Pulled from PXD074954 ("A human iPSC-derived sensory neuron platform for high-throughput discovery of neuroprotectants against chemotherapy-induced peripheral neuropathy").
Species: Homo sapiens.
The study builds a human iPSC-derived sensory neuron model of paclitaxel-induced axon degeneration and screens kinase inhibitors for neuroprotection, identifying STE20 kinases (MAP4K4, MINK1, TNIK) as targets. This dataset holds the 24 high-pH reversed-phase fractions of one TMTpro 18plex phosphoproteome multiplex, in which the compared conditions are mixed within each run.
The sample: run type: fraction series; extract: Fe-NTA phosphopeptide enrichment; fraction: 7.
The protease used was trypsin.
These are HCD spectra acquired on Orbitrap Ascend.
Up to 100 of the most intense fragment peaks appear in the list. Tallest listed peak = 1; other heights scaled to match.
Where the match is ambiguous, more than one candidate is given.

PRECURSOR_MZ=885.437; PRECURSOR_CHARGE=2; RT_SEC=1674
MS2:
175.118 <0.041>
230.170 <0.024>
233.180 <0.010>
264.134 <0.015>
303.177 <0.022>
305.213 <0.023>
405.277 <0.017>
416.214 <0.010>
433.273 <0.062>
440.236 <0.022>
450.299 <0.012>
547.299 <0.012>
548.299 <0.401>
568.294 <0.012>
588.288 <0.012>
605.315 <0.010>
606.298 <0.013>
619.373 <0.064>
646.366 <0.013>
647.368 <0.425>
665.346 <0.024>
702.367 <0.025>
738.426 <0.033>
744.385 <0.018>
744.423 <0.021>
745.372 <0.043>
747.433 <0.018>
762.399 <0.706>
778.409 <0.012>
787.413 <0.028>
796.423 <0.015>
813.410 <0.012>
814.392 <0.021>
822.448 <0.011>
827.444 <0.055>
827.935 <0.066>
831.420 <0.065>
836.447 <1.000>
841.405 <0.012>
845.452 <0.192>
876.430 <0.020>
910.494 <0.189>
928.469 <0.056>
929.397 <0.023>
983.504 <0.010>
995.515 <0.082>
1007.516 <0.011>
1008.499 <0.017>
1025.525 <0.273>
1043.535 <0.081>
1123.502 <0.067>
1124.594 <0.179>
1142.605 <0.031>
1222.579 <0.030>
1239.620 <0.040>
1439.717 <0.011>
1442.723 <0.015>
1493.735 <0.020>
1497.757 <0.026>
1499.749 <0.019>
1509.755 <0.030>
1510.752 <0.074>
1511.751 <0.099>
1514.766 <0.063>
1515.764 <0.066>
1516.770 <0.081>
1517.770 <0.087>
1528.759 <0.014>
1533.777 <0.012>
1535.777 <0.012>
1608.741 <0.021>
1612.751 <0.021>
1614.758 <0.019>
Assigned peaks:
- y1 +R, 175.118
- y2 +Q, 303.177
- y3 +H, 440.236
- y4 +Q, 568.294
- y5 +P, 665.346
- y6 +P, 762.399
- y7 +S[+79.9663], 929.397
- y9 +PP, 1123.502
- y10 +V, 1222.579
- b1 +[+304.2071]-Q, 433.273
- b2 +D, 548.299
- b3 +V, 647.368
- b4 +P, 744.423
- y6-NH3, 745.372
- y7-H3PO4, 831.420
- y7-H3PO4++, 416.214
- y8-H3PO4, 928.469
- y9-H3PO4, 1025.525
- y10-H3PO4, 1124.594
- y11-H3PO4, 1239.620
- b6-H3PO4, 910.494
- a1, 405.277
- a3, 619.373
- parent-H3PO4++, 836.447
- parent-H2O++, 876.430
- internal-PPQHQ, 588.288
- tag ion, 305.213
Peptide call: [+304.2071]-QDVPPS[+79.9663]PPQHQR [99%]
Share of listed intensity explained: 71%; Backbone bonds with an ion: 11 of 11; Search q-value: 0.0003; Protein: Partitioning defective 3 homolog B (PARD3B, Q8TEW8); Position in protein: 1157-1168; Measured neutral mass: 1768.859 Da; Order not shown by the fragments: none